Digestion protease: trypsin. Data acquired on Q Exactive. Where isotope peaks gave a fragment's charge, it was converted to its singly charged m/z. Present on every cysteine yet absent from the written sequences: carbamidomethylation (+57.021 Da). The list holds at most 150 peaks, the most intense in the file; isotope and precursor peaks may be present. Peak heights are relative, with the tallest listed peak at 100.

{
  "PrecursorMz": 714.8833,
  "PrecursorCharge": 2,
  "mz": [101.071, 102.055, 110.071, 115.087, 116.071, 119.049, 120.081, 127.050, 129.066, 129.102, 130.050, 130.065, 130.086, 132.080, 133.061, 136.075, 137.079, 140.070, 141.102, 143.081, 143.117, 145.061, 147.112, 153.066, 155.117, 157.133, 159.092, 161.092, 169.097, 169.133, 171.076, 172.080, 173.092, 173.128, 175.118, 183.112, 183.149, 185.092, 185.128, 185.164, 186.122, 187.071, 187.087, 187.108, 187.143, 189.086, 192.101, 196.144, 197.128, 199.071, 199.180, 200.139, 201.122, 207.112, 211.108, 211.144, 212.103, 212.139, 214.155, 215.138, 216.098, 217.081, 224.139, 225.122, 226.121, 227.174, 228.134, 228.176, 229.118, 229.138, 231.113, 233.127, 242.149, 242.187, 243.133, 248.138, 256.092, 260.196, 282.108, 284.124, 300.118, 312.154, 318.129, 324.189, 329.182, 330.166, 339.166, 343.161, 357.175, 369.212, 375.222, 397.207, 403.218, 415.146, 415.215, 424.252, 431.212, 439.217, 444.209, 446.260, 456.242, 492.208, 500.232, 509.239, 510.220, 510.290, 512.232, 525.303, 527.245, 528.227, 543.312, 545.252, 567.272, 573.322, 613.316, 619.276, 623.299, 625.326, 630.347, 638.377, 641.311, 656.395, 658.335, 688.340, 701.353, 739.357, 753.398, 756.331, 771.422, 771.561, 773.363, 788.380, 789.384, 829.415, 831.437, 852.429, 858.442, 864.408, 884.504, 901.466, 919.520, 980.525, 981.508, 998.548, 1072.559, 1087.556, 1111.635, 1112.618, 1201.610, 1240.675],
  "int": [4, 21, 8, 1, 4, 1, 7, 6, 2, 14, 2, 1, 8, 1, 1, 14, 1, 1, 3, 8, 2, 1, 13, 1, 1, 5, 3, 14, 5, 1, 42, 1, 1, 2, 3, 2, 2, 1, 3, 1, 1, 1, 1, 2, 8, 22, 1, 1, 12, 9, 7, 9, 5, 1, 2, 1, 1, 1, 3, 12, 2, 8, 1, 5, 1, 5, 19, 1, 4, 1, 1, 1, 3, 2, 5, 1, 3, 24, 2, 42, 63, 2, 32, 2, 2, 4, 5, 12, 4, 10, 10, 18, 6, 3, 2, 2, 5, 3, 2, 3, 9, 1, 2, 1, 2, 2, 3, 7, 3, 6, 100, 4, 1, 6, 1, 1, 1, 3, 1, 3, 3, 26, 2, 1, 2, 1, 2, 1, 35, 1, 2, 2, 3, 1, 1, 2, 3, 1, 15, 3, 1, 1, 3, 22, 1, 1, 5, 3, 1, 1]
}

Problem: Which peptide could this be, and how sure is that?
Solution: {"TSEINIDIPADLK": "99%"}

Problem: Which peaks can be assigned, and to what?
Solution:
102.055 immonium E
129.102 y1-18
130.086 y1-17
141.102 int PA-28
147.112 y1
161.092 a2
169.097 int PA
171.076 b2-18
172.080 b2-18 iso1
183.149 int IP-28
187.071 int AD
189.086 b2
199.071 int SE-18
200.139 int IN-28
201.122 int ID-28
211.144 int IP
215.138 int EI-28
217.081 int SE
225.122 int EI-18
228.134 int IN
229.118 int ID
229.138 int IN iso1
242.187 y2-18
243.133 int EI
260.196 y2
284.124 int PAD
300.118 b3-18
312.154 int SEI-18
318.129 b3
330.166 int SEI
339.166 int EIN-18
343.161 int NID
357.175 int EIN
375.222 y3
397.207 int DIPA
403.218 a4
431.212 b4
444.209 int SEIN
446.260 y4
456.242 int INID
525.303 y5-18
527.245 b5-18
528.227 b5-17
543.312 y5
545.252 b5
630.347 a6
641.311 b6-17
656.395 y6
658.335 b6
756.331 b7-17
771.422 y7
773.363 b7
884.504 y8
998.548 y9
1111.635 y10
1240.675 y11

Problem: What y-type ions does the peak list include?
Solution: y1, y2, y3, y4, y5, y6, y7, y8, y9, y10 and y11.